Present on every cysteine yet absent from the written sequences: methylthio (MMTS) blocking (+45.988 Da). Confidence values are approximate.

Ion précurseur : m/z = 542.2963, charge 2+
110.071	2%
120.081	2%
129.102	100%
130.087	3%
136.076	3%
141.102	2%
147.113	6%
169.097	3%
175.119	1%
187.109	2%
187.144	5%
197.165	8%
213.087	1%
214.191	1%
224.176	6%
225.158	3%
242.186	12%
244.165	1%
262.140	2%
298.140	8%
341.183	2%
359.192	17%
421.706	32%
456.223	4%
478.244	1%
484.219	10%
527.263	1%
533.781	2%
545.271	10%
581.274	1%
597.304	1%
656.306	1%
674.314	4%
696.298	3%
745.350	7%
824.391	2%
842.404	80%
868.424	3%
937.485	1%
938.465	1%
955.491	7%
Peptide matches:
  KLPAEWPDK (99%)
Elemental formula: C51H78N12O14
Calculated monoisotopic mass: 1082.5760 Da
Precursor mass error: +1.8 ppm
Intensity explained: 91%
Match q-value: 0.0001
Protein match: Prostaglandin reductase 1 (Ptgr1, P97584)
Location: 104-112
Protein's organism: Rattus norvegicus
Neutral mass: 1082.578 Da
What each peak is:
129.102 y1-H2O
842.404 y7
421.706 y7(2+)
359.192 y3
242.186 b2
545.271 y4
484.219 internal PAEW
298.140 internal PAE
955.491 y8
745.350 y6
147.113 y1
224.176 b2-H2O
674.314 y5
169.097 internal PA
225.158 b2-NH3
696.298 internal PAEWPD
130.087 y1-NH3
141.102 internal PA-CO
341.183 y3-H2O
262.140 y2
533.781 precursor-NH3(2+)
824.391 y7-H2O
937.485 b8
214.191 a2
581.274 internal PAEWP
656.306 y5-H2O
527.263 y4-H2O
938.465 y8-NH3
213.087 internal PD
478.244 y8(2+)

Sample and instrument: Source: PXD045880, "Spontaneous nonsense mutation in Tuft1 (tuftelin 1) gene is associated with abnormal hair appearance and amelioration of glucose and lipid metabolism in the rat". The sample material stems from Rattus norvegicus. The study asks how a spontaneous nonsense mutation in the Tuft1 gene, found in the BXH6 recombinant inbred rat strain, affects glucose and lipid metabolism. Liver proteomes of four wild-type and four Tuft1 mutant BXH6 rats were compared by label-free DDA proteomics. Protease used: trypsin. Fragment spectra were generated by HCD and measured on Orbitrap Exploris 480.